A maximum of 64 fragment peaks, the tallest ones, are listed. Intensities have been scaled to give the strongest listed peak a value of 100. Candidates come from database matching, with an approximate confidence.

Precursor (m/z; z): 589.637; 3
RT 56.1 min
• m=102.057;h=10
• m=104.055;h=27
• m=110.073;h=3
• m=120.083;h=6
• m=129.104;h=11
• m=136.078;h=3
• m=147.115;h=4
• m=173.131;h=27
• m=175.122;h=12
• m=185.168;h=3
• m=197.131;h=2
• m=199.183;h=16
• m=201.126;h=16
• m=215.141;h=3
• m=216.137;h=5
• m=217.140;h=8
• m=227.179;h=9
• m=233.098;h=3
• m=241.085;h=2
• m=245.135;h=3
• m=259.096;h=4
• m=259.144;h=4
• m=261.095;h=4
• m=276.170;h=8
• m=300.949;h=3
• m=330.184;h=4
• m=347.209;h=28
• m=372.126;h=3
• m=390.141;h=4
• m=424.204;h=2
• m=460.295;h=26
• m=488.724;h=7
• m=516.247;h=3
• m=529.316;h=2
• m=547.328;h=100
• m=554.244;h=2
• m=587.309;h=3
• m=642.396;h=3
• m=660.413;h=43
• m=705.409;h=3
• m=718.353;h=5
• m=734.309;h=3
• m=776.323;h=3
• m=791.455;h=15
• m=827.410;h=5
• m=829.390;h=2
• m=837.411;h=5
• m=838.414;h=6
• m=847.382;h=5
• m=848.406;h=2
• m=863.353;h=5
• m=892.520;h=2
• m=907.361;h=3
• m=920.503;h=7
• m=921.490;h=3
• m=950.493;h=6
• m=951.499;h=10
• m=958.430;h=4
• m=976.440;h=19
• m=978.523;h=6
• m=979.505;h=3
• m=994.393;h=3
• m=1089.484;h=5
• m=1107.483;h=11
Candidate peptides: {"ISKEEMEEMLSLATR": "99%"}
Mods: none
Theoretical neutral mass: 1765.8590 Da
Protein's organism: Brochothrix thermosphacta
Order taken from the database: K3-E5
Marked peaks: y1 175.12, y2 276.17, y3 347.21, y4 460.30, y5 547.33, y6 660.41, y7 791.46, y8 920.50, y14²⁺ 827.41, b2 201.13, b5 587.31, b6 718.35, b7²⁺ 424.20, b8 976.44, b8²⁺ 488.72, b9 1107.48, b9²⁺ 554.24, y2-NH3 259.14, y3-NH3 330.18, y5-H2O 529.32, y6-H2O 642.40, b7-H2O 829.39, b8-H2O 958.43, b9-H2O 1089.48, a2 173.13, internal SK 216.14, internal ML-CO 217.14, internal EM-CO 233.10, internal EE-H2O 241.09, internal ML 245.14, internal EE 259.10, internal EM 261.10, internal EEM-H2O 372.13, internal EEM 390.14, Imm-E 102.06, Imm-M 104.06

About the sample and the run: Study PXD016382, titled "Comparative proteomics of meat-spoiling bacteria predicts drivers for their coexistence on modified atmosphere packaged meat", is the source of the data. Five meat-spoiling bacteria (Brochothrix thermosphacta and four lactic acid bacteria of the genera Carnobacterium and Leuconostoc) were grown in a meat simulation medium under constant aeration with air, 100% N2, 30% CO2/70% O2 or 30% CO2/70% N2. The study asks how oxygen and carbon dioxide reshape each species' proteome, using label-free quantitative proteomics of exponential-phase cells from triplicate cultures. Recorded for this sample: material: bacterial cells; medium: meat simulation medium; time: exponential growth phase. For digestion, trypsin was used. Spectra from Q Exactive HF-X, fragmentation method HCD.